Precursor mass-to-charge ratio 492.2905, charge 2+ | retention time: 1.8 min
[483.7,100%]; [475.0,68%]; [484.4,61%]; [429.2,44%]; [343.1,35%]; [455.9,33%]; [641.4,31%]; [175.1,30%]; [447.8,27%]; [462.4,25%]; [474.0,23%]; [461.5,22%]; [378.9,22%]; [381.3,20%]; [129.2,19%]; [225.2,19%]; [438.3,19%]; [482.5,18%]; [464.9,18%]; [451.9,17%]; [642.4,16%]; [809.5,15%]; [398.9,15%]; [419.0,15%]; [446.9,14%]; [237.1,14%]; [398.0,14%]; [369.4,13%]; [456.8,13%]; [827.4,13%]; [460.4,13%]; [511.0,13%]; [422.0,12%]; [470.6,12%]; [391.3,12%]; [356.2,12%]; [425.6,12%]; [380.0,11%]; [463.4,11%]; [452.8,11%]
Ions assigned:
a_1+ 129.2
y_1+ 175.1
b_3+ 343.1
y_7++ 378.9
y_4-H2O+ 438.3
precursor-H2O++ 483.7
y_6+ 641.4
y_6+ isotope 642.4
b_8+ 809.5
y_8+ 827.4
Interpretation: RADGKPIAR - 99%
Molecular formula: C41H74N16O12
Error: -0.8 ppm
Share of listed intensity explained: 33%
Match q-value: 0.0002
From protein: Contactin-4 (CNTN4, Q8IWV2)
Organism: Homo sapiens
Neutral mass: 982.566 Da
Order not shown by the fragments: G4-A8

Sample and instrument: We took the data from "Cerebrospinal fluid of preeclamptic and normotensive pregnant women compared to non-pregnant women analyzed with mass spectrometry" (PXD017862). The sample derives from Homo sapiens. Sample details: material: cerebrospinal fluid. Digestion was done with trypsin. Acquired on Orbitrap Fusion Lumos. Fragment masses are of low resolution, good to about 0.5 m/z.